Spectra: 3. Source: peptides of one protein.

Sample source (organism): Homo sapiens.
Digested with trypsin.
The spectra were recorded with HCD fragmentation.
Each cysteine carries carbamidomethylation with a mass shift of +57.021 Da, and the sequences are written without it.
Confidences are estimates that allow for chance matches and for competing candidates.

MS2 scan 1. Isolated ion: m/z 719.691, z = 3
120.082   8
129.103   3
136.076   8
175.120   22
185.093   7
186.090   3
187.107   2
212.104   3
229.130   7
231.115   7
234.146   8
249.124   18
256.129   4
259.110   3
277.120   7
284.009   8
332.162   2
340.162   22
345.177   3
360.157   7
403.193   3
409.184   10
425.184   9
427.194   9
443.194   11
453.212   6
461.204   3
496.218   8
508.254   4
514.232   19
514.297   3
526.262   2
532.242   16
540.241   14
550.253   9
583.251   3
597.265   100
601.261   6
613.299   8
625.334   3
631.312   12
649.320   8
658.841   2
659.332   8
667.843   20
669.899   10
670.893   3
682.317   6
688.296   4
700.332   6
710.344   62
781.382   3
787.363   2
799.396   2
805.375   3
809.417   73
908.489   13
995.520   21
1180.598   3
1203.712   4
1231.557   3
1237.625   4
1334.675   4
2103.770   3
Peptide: EFTTAVSSPGGQSVVLGSYDR, firm, 99%
Identified fragments:
m/z 175.120: y1
m/z 453.212: y3
m/z 540.241: y4
m/z 597.265: y5
m/z 710.344: y6
m/z 809.417: y7
m/z 908.489: y8
m/z 995.520: y9
m/z 1180.598: y11
m/z 1237.625: y12
m/z 1334.675: y13
m/z 667.843: y13++
m/z 277.120: b2
m/z 550.253: b5
m/z 649.320: b6
m/z 658.841: y13-H2O++
m/z 659.332: y13-NH3++
m/z 259.110: b2-H2O
m/z 360.157: b3-H2O
m/z 461.204: b4-H2O
m/z 532.242: b5-H2O
m/z 631.312: b6-H2O
m/z 805.375: b8-H2O
m/z 1231.557: b13-H2O
m/z 249.124: a2
m/z 185.093: int. SP
m/z 186.090: int. GQ
m/z 187.107: int. VS
m/z 212.104: int. PGG
m/z 340.162: int. PGGQ
m/z 345.177: int. AVSS
m/z 427.194: int. PGGQS
m/z 526.262: int. PGGQSV
m/z 120.082: F immonium
m/z 136.076: Y immonium

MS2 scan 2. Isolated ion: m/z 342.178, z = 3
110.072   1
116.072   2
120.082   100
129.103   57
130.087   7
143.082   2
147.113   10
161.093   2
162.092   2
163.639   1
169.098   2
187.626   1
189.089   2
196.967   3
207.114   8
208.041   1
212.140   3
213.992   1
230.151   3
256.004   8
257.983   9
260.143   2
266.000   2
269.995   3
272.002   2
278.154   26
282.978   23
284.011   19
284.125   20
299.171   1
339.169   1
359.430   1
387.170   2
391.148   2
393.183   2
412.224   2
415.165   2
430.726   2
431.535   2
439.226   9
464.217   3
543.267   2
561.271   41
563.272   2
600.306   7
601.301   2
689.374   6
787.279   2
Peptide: FSTKPADMK, firm, 99%
Identified fragments:
m/z 147.113: y1
m/z 278.154: y2
m/z 393.183: y3
m/z 464.217: y4
m/z 561.271: y5
m/z 689.374: y6
m/z 439.226: y8++
m/z 129.103: y1-H2O
m/z 130.087: y1-NH3
m/z 260.143: y2-H2O
m/z 543.267: y5-H2O
m/z 207.114: a2
m/z 161.093: int. ST-CO
m/z 169.098: int. PA
m/z 189.089: int. ST
m/z 212.140: int. TK-H2O
m/z 230.151: int. TK
m/z 284.125: int. PAD
m/z 412.224: int. KPAD
m/z 415.165: int. PADM
m/z 120.082: F immonium

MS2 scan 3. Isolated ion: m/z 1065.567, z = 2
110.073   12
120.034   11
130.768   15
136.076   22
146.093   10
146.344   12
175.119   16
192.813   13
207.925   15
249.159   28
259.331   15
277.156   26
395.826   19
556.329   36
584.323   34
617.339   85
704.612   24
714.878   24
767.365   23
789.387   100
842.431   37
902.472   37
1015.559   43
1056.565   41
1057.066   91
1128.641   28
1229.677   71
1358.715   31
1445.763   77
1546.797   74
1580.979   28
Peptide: YLVAHTSETLLLGDLNTNR, firm, 99%
Identified fragments:
m/z 175.119: y1
m/z 617.339: y5
m/z 789.387: y7
m/z 902.472: y8
m/z 1015.559: y9
m/z 1128.641: y10
m/z 1229.677: y11
m/z 1358.715: y12
m/z 1445.763: y13
m/z 1546.797: y14
m/z 842.431: y15++
m/z 277.156: b2
m/z 584.323: b5
m/z 714.878: y13-NH3++
m/z 249.159: a2
m/z 556.329: a5
m/z 1056.565: parent-H2O++
m/z 1057.066: parent-NH3++
m/z 110.073: H immonium
m/z 136.076: Y immonium

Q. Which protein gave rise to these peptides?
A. Intraflagellar transport protein 172 homolog (IFT172, Q9UG01).